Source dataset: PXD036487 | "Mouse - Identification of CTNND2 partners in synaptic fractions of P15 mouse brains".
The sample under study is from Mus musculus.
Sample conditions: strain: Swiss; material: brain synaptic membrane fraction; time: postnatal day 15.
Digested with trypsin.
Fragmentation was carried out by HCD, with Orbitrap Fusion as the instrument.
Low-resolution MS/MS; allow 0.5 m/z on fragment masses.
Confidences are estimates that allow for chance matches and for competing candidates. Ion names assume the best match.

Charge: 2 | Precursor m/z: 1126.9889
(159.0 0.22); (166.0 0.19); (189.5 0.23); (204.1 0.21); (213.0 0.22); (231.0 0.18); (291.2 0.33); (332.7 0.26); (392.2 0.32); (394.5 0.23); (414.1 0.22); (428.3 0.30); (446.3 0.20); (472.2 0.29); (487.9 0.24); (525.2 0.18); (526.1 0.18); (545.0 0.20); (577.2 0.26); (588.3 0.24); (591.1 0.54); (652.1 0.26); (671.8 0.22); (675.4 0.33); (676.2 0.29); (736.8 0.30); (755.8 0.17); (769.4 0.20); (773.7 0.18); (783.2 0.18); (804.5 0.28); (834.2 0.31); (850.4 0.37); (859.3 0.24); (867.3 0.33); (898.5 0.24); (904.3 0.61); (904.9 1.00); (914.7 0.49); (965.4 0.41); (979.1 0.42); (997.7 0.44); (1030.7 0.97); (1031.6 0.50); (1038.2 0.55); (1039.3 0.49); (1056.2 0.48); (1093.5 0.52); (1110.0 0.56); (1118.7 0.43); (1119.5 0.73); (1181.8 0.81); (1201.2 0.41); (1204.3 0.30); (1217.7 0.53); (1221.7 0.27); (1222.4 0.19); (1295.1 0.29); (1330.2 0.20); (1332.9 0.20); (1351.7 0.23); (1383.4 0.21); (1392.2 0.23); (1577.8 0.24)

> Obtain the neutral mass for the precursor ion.
A neutral mass of 2251.963 Da follows from (m/z − 1.00728) × 2.

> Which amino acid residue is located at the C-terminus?
K = lysine.

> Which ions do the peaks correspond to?
y(2) +GK 204.1, y(3) +S 291.2, y(10) 965.4, y(12) +GA 1093.5, y(13) +Q 1221.7, y(19)^2 904.3, b(2) +ET 231.0, b(4) +SQ 446.3, b(8) 804.5, b(12) 1217.7, b(16) 1577.8, b(2)-H2O 213.0, b(4)-H2O 428.3, b(5)-H2O 525.2

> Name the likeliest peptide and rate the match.
- ETSQPSSSVEQGASSDDNGVSGK, 99%

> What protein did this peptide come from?
Tyrosine-protein phosphatase non-receptor type 13 (Ptpn13, Q64512), residues 1607 to 1629.

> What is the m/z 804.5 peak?
m/z 804.5 is due to b(8), that is, the first 8 residues (ETSQPSSS), charge 1+.

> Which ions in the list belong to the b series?
b2, b4, b8, b12 and b16.